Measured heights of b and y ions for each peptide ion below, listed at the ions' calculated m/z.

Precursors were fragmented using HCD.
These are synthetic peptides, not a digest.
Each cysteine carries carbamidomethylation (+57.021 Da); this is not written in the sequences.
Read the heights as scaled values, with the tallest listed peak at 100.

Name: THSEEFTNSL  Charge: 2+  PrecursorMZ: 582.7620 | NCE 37
110.071 15 imm(H)
132.102 32 y1
219.134 45 y2
239.114 100 b2
326.146 27 b3
333.177 2 y3
366.153 2 b6²⁺
416.677 2 b7²⁺
455.188 25 b4
584.231 76 b5
731.299 35 b6
832.347 10 b7
946.390 6 b8
1033.422 2 b9

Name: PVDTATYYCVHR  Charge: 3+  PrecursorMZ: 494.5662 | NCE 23
156.593 2 y2²⁺
175.119 15 y1
197.128 31 b2
206.127 2 y3²⁺
286.142 12 y4²⁺
312.155 6 b3
312.178 13 y2
367.674 26 y5²⁺
411.246 23 y3
413.203 6 b4
449.205 15 y6²⁺
484.240 13 b5
499.729 14 y7²⁺
535.248 13 y8²⁺
571.277 54 y4
585.288 20 b6
585.772 11 y9²⁺
643.285 100 y10²⁺
654.290 6 b11²⁺
692.819 29 y11²⁺
734.340 32 y5
748.351 14 b7
897.404 10 y6
911.415 4 b8
998.451 4 y7
1069.488 1 y8

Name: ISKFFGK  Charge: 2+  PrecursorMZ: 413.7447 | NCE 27
147.113 4 y1
201.123 10 b2
204.134 8 y2
313.687 6 y5²⁺
329.218 1 b3
351.203 15 y3
357.203 21 y6²⁺
476.287 2 b4
498.271 26 y4
623.355 1 b5
626.366 30 y5
680.377 1 b6
713.398 100 y6

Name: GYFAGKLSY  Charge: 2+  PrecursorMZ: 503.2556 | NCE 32
182.081 53 y1
221.092 58 b2
269.113 18 y2
368.160 35 b3
382.197 12 y3
393.213 7 y7²⁺
439.198 4 b4
510.292 16 y4
567.314 98 y5
638.351 100 y6
737.398 6 b7
785.419 57 y7
824.430 6 b8

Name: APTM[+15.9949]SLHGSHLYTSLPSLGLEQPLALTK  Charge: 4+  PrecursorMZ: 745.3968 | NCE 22
147.113 10 y1
248.160 24 y2
321.713 11 y6²⁺
361.245 11 y3
432.282 11 y4
450.263 12 y8²⁺
506.806 13 y9²⁺
535.316 11 y10²⁺
591.858 9 y11²⁺
599.626 9 b17³⁺
617.296 12 b6
637.321 11 b18³⁺
642.419 95 y6
656.328 73 b19³⁺
683.901 18 y13²⁺
694.023 28 b20³⁺
737.037 26 b21³⁺
770.477 50 y7
779.723 15 b22³⁺
806.893 65 b15²⁺
849.769 11 b24³⁺
855.419 12 b16²⁺
873.448 20 b25³⁺
898.935 39 b17²⁺
899.520 57 y8
955.477 27 b18²⁺
983.988 100 b19²⁺
1040.530 23 b20²⁺
1069.625 34 y10
1105.052 12 b21²⁺
1169.081 16 b22²⁺

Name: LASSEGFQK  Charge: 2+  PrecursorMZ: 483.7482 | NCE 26
147.113 3 y1
185.128 37 b2
272.160 4 b3
275.171 3 y2
391.688 4 y7²⁺
422.240 1 y3
427.206 1 y8²⁺
479.261 8 y4
608.304 8 y5
695.336 13 y6
782.368 100 y7
853.405 33 y8

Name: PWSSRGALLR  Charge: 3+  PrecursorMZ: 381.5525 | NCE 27
175.119 5 y1
201.147 1 y3²⁺
284.139 3 b2
288.203 1 y2
307.656 1 b5²⁺
336.167 1 b6²⁺
343.227 1 y6²⁺
371.171 1 b3
371.685 1 b7²⁺
386.743 2 y7²⁺
401.287 1 y3
428.227 1 b8²⁺
430.259 49 y8²⁺
458.203 1 b4
472.324 1 y4
484.769 1 b9²⁺
523.299 100 y9²⁺
529.346 3 y5
742.363 1 b7
772.479 1 y7
855.447 1 b8
859.511 1 y8

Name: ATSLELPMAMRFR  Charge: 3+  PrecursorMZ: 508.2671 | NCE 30
173.092 15 b2
175.119 7 y1
260.124 1 b3
322.187 1 y2
454.733 35 y7²⁺
511.275 37 y8²⁺
575.797 64 y9²⁺
609.329 1 y4
632.339 30 y10²⁺
675.855 100 y11²⁺
712.388 1 b7
726.379 8 y12²⁺
811.407 1 y6
908.459 7 y7

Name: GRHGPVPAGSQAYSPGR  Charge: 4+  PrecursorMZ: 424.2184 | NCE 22
165.100 10 y3²⁺
175.119 3 y1
208.616 6 y4²⁺
232.140 3 y2
253.135 3 b5²⁺
290.148 9 y5²⁺
302.669 17 b6²⁺
306.163 7 b10³⁺
325.666 2 y6²⁺
329.193 52 y3
348.849 2 b11³⁺
351.189 5 b3
351.196 5 b7²⁺
372.528 5 b12³⁺
386.714 7 b8²⁺
408.210 2 b4
415.225 33 b9²⁺
416.225 83 y4
455.893 6 b14³⁺
458.741 25 b10²⁺
522.770 73 b11²⁺
545.767 7 y11²⁺
558.289 100 b12²⁺
579.289 69 y5
604.331 23 b6
639.821 12 b13²⁺
650.326 34 y6
683.337 3 b14²⁺

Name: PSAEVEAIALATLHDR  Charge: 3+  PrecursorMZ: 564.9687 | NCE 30
175.119 20 y1
185.092 21 b2
356.690 16 y6²⁺
427.205 34 y3
448.751 29 y8²⁺
540.289 35 y4
641.337 62 y5
654.867 29 y12²⁺
684.320 65 b7
712.374 100 y6
754.907 23 y14²⁺
797.404 24 b8
798.423 40 y15²⁺
825.458 67 y7
868.441 41 b9
896.495 59 y8

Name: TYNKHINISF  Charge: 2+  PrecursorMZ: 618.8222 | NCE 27
166.086 60 y1
253.118 80 y2
265.118 28 b2
366.202 12 y3
436.225 100 b7²⁺
480.245 20 y4
486.767 17 y8²⁺
492.767 86 b8²⁺
536.283 94 b9²⁺
568.298 22 y9²⁺
644.315 10 b5
730.388 13 y6
757.399 44 b6
871.442 53 b7
972.526 41 y8
984.526 57 b8
1071.558 38 b9